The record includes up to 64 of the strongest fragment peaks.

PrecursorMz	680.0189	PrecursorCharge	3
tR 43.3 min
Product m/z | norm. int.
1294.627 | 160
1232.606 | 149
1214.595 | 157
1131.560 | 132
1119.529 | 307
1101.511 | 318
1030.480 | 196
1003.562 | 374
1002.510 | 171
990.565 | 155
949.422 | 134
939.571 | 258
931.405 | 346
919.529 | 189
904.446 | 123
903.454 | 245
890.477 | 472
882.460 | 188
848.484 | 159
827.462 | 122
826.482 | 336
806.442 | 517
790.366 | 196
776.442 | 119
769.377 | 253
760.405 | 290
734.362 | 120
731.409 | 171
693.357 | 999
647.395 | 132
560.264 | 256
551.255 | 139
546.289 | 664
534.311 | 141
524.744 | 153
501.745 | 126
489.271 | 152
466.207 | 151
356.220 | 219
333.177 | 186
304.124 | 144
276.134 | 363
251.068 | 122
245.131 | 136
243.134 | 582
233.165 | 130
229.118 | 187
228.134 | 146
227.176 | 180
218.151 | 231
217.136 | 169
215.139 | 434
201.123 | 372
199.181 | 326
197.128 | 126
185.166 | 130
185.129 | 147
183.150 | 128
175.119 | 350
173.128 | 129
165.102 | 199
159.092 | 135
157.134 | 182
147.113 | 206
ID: EGAM(+15.99)SRPFGVALLFGGVDAK
How sure: almost certain, 99%
Modifications: oxidation on M4 | Calculated mass: 2037.0353 Da | Precursor error: -0.2 ppm | Explained intensity: 50% | Neutral mass: 2037.035 Da
Explained peaks:
147.113  y1
218.151  y2
333.177  y3
489.271  y5
546.289  y6
693.357  y7
806.442  y8
919.529  y9
990.565  y10
949.422  b9
524.744  b10 2+
1119.529  b11
560.264  b11 2+
1232.606  b12
201.123  y2-NH3
882.460  y17-NH3 2+
931.405  b9-H2O
466.207  b9-H2O 2+
1030.480  b10-H2O
1101.511  b11-H2O
551.255  b11-H2O 2+
1214.595  b12-H2O
157.134  int AL-CO
185.129  int AL
199.181  int LL-CO
217.136  int PF-CO
227.176  int LL
228.134  int GVA
245.131  int PF

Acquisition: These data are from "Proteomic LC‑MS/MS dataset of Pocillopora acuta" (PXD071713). The material is from Pocillopora acuta. Recorded for this sample: material: whole larvae (pool of 10); time: stage 4 settler. Proteins were proteolysed with trypsin. Instrument and fragmentation method: Q Exactive HF, HCD.